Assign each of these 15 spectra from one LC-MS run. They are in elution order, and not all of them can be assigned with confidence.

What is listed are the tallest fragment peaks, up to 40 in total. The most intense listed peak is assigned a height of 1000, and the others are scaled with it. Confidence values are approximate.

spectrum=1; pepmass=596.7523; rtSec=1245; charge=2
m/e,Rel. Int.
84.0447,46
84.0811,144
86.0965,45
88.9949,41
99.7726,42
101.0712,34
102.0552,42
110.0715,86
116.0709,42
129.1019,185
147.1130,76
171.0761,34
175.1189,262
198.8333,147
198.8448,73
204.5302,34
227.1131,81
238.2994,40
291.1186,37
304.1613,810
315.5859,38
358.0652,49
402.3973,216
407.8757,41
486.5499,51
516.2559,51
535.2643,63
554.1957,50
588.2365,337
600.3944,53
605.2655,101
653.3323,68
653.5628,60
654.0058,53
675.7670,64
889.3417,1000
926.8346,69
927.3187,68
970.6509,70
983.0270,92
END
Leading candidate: SRDNDWDER 85%
Assigned peaks: imm E-H2O (84.04), imm E (102.06), y1 (175.12), b2-NH3 (227.11), y2 (304.16), b5 (588.24), y4 (605.27), b7 (889.34)

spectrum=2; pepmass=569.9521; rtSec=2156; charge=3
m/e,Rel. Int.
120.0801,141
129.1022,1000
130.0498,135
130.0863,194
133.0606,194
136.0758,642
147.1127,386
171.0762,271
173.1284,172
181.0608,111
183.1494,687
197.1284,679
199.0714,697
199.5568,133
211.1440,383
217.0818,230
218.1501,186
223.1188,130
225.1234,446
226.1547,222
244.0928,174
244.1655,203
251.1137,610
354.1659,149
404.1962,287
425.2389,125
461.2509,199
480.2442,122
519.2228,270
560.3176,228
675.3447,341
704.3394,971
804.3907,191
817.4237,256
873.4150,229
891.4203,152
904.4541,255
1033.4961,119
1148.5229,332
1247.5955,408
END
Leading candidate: (+42.01)-AHPIVDESLGKDC(+57.02)PK 99%
Assigned peaks: y1-H2O (129.10), y1-NH3 (130.09), y1 (147.11), PI-CO internal (183.15), ES-H2O internal (199.07), PI internal (211.14), ES internal (217.08), a2 (223.12), y2-H2O (226.15), y2 (244.17), b2 (251.11), y3 (404.20), PIVD internal (425.24), b4 (461.25), y4 (519.22), b5 (560.32), b6 (675.34), y6 (704.34), b7 (804.39), y7 (817.42), b8-H2O (873.42), b8 (891.42), y8 (904.45), y9 (1033.50), y10 (1148.52), y11 (1247.60)

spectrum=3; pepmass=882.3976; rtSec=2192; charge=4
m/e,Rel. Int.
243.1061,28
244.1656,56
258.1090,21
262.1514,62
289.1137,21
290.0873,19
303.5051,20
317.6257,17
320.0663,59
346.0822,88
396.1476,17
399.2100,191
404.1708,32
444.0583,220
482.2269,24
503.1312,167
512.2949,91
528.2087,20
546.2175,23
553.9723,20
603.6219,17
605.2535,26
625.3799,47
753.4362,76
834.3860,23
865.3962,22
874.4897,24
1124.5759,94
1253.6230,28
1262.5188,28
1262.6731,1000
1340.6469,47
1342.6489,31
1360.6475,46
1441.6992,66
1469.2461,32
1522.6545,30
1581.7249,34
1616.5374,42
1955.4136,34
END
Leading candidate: (+42.01)-SQSNSIDNTNSHSNDSINQTSENQEQLIHSR 90%
Assigned peaks: b2 (258.11), y2 (262.15), SNS internal (289.11), y3 (399.21), y4 (512.29), b5-H2O (528.21), b5 (546.22), y5 (625.38), y6 (753.44), y9 (1124.58), y10 (1253.62), y11 (1340.65), y12 (1441.70)

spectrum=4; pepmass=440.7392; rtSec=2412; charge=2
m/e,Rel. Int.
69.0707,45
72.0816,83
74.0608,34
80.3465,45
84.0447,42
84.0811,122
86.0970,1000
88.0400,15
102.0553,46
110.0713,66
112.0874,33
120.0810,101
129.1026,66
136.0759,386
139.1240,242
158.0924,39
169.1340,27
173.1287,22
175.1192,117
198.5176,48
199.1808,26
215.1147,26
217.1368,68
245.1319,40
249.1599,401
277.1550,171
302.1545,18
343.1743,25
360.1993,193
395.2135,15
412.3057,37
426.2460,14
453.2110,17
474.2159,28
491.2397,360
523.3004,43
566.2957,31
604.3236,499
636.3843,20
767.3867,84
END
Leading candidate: LYIMGAGR 99%
Assigned peaks: imm L/I (86.10), imm R-NH3 (112.09), imm Y (136.08), y1-NH3 (158.09), y1 (175.12), y2-NH3 (215.11), IM-CO internal (217.14), IM internal (245.13), a2 (249.16), b2 (277.16), IMG internal (302.15), y4-NH3 (343.17), y4 (360.20), y5-NH3 (474.22), y5 (491.24), y6 (604.32), y7 (767.39)

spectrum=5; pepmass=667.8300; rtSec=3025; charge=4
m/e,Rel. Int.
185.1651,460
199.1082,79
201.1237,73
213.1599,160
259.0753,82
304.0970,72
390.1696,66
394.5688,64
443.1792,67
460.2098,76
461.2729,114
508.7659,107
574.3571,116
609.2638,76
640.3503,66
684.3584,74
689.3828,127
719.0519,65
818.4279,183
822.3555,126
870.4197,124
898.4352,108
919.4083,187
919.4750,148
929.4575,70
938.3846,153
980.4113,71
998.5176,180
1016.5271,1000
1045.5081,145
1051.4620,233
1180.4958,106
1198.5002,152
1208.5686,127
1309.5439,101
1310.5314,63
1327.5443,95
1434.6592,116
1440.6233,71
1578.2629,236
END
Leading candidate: VLEM(+15.99)IDNEHLAEEIPTEDLKADK 90%
Assigned peaks: a2 (185.17), PT internal (199.11), b2 (213.16), LEM(+15.99) internal (390.17), PTED internal (443.18), y4 (461.27), y9^2 (508.77), y5 (574.36), PTEDLK internal (684.36), y6 (689.38), y7 (818.43), y8 (919.48), y9-H2O (998.52), y9 (1016.53)

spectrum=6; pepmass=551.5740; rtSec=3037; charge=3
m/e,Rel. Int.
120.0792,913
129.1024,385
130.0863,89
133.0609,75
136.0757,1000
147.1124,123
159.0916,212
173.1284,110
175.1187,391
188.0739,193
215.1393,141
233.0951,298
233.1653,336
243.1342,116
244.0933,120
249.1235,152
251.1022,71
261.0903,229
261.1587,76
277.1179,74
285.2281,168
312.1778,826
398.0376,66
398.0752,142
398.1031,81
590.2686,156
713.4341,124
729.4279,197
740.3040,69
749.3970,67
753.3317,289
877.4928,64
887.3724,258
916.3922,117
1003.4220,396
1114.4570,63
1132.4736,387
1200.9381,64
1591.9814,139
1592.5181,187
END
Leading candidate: MEFIESYYYDHR 99%
Assigned peaks: imm F (120.08), imm Y (136.08), y1 (175.12), IE-CO internal (215.14), a2 (233.10), FI-CO internal (233.17), IE internal (243.13), EF-CO internal (249.12), SY internal (251.10), b2 (261.09), FI internal (261.16), EF internal (277.12), y2 (312.18), y4 (590.27), y5 (753.33), y6 (916.39), y7 (1003.42), y8-H2O (1114.46), y8 (1132.47)

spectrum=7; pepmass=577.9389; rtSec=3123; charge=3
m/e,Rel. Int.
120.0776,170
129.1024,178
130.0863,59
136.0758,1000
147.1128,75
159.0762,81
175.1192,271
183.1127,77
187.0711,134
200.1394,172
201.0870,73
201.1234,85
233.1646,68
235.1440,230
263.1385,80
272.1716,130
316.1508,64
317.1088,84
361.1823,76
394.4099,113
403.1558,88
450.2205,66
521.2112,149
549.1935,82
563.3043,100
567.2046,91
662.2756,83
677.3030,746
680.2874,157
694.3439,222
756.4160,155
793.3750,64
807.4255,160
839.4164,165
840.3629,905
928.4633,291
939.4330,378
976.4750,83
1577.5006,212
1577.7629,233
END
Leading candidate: YSNSDIIVYVGC(+57.02)GER 99%
Assigned peaks: imm Y (136.08), GE-CO internal (159.08), y1 (175.12), GE internal (187.07), VY-CO internal (235.14), VY internal (263.14), SDI internal (316.15), NSD internal (317.11), y3 (361.18), y4 (521.21), b5-H2O (549.19), b5 (567.20), b6-H2O (662.28), y6 (677.30), b6 (680.29), b7 (793.38), y7 (840.36), y8 (939.43)
Probably mixed in: EAFLMIDSTK, charge 2, m/z 577.79; its peaks: y1 (147.11), b2 (201.09), y4 (450.22), y5 (563.30), y6 (694.34), y7 (807.43)

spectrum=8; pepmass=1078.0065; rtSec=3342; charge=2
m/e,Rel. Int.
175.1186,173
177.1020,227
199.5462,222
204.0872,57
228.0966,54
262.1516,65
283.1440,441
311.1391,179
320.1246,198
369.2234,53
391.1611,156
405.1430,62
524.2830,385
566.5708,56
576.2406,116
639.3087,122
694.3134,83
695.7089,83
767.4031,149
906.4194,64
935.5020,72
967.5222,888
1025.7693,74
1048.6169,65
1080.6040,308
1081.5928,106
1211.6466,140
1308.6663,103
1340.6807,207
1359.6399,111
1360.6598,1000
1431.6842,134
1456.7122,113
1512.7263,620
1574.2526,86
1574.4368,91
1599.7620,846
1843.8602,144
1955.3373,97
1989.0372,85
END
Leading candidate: FYSSASGDEMISLKDYVSR 99%
Assigned peaks: y1 (175.12), y2 (262.15), a2 (283.14), b2 (311.14), y4 (524.28), y5 (639.31), y6 (767.40), y8 (967.52), y9 (1080.60), y10 (1211.65), y11 (1340.68), y13 (1512.73), y14 (1599.76)

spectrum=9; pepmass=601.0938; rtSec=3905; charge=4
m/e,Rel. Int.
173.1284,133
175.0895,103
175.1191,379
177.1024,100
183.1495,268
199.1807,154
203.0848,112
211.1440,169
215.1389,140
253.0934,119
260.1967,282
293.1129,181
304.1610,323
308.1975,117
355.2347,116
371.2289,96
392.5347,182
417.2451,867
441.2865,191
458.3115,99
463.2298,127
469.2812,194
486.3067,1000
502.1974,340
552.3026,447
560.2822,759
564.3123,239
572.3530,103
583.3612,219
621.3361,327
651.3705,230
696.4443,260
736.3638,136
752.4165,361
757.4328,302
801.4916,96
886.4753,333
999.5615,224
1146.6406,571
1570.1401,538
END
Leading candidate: KFPLPIPPIHDPPSLTVYEIK 90%
Assigned peaks: y2 (260.20), PLP internal (308.20), y3-H2O (371.23), a4 (458.31), PIHD internal (463.23), b4-NH3 (469.28), b4 (486.31), y4 (552.30), PPIHD internal (560.28), b5 (583.36), y5 (651.37), b6 (696.44), y6 (752.42), y10 (1146.64)
Probably mixed in: LLQLHTIPHGFFGSDDGFIER, charge 4, m/z 600.56; its peaks: y1 (175.12), y2 (304.16), b3 (355.23), y3 (417.25), y4 (564.31), y5 (621.34), y6 (736.36)

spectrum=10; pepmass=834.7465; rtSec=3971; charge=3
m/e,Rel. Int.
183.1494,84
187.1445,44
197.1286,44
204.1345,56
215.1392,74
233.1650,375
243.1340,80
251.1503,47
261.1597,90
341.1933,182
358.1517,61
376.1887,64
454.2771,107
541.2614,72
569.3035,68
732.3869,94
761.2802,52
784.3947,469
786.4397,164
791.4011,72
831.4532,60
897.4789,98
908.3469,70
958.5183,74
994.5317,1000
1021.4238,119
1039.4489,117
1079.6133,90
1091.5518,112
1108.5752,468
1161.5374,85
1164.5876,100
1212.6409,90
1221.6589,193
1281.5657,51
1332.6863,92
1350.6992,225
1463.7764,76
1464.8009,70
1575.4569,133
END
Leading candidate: LFDSSDC(+57.02)TLLEINPISQDIHGK 99%
Assigned peaks: TL-CO internal (187.14), TL-H2O internal (197.13), y2 (204.13), TL internal (215.14), a2 (233.17), LE internal (243.13), IH internal (251.15), b2 (261.16), y3 (341.19), b3 (376.19), y4 (454.28), PISQD internal (541.26), y5 (569.30), y7 (784.39), y8 (897.48), b8-H2O (908.35), y9 (994.53), b9-H2O (1021.42), b9 (1039.45), y10-NH3 (1091.55), y10 (1108.58), y11 (1221.66), b11 (1281.57), y12-H2O (1332.69), y12 (1350.70), y13 (1463.78)

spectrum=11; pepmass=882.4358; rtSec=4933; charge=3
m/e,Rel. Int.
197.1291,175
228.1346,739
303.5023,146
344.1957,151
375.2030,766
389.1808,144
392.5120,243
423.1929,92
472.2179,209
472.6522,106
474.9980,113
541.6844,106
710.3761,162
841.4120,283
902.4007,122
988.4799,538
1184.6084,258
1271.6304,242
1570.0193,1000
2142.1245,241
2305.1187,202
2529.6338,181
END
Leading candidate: INFLPYQTAYYSPVFMTTDFVK 90%
Assigned peaks: y3^2 (197.13), b2 (228.13), PVF internal (344.20), b3 (375.20), PYQ internal (389.18), y6 (710.38), y7 (841.41), y8 (988.48), y10 (1184.61), y11 (1271.63)

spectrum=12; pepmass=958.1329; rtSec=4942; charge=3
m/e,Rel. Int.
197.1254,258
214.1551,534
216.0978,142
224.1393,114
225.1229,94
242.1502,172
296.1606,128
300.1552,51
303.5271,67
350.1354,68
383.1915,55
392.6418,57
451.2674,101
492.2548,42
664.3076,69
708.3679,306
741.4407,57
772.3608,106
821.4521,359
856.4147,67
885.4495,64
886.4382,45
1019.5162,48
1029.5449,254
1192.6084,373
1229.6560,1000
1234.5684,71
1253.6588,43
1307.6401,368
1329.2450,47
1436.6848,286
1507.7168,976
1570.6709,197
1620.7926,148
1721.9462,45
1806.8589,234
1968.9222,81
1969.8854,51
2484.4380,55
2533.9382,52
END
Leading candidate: QIASQFDLYGEIAEDYAHLQEYIR 90%
Assigned peaks: a2 (214.16), SQ internal (216.10), b2-H2O (224.14), b2-NH3 (225.12), b2 (242.15), b3-NH3 (296.16), GEI internal (300.16), YGE internal (350.14), b4-NH3 (383.19), y3 (451.27), y5 (708.37), b7-H2O (772.36), y6 (821.45), b8-H2O (885.45), b8-NH3 (886.44), y8 (1029.54), y9 (1192.61), b11-H2O (1234.57), y10 (1307.64), precursor^2 (1436.68), y12 (1507.72), y13 (1620.79), y15 (1806.86)

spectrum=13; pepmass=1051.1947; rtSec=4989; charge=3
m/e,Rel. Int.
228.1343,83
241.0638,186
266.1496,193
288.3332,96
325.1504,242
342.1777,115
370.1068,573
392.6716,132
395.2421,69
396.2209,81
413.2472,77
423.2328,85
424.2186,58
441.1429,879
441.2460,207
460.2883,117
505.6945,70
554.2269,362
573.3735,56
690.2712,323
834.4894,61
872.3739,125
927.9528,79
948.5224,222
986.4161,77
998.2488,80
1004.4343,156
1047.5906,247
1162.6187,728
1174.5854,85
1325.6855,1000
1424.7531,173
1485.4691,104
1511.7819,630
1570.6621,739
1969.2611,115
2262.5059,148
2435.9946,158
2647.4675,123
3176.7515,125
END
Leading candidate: QVNVPGAGYEDLSNPVSVYDVNNFLTALR 90%
Assigned peaks: b2 (228.13), b3-NH3 (325.15), b3 (342.18), b4-H2O (423.23), b4-NH3 (424.22), b4 (441.25), y4 (460.29), y5 (573.37), y7 (834.49), y8 (948.52), y9 (1047.59), y10 (1162.62), y11 (1325.69), y12 (1424.75), y13 (1511.78)

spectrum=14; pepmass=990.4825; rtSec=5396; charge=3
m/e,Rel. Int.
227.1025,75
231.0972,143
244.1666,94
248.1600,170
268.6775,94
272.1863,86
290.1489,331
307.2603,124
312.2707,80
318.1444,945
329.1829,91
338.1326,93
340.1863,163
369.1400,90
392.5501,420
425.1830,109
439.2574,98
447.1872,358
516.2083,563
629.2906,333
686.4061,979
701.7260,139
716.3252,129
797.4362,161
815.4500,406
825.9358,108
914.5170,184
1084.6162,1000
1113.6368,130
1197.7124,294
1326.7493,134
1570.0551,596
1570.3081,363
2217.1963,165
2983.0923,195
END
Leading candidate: (+42.01)-AGFESLC(+57.02)SYGGITEEEIGLVEPELVTK 90%
Assigned peaks: EP internal (227.10), TE internal (231.10), y2 (248.16), a3 (290.15), b3 (318.14), GGIT internal (329.18), PEL internal (340.19), LVEP internal (439.26), b4 (447.19), b5-H2O (516.21), b6-H2O (629.29), y6 (686.41), y7-H2O (797.44), y7 (815.45), y8 (914.52), y10 (1084.62), y11 (1197.71), y12 (1326.75)

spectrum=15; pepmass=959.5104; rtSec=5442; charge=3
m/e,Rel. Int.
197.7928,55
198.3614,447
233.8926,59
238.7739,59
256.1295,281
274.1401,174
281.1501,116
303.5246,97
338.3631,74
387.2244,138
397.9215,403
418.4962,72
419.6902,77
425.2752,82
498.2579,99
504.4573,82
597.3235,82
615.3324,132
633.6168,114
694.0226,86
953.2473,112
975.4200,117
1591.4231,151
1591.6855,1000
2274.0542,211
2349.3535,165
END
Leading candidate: SSVIVELPTIINPSSIDTLNTINSSYV 60%
Assigned peaks: b3-H2O (256.13), b3 (274.14), y2 (281.15), b4 (387.22), LPTI internal (425.28), b6-H2O (597.32), b6 (615.33)

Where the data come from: Sample source (organism): Schistosoma mansoni. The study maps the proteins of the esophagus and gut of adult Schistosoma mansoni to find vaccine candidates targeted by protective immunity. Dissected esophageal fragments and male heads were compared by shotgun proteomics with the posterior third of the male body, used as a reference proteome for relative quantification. The sample: material: esophageal fragment; time: adult, 45 days after mouse infection. Enzyme used for proteolysis: trypsin.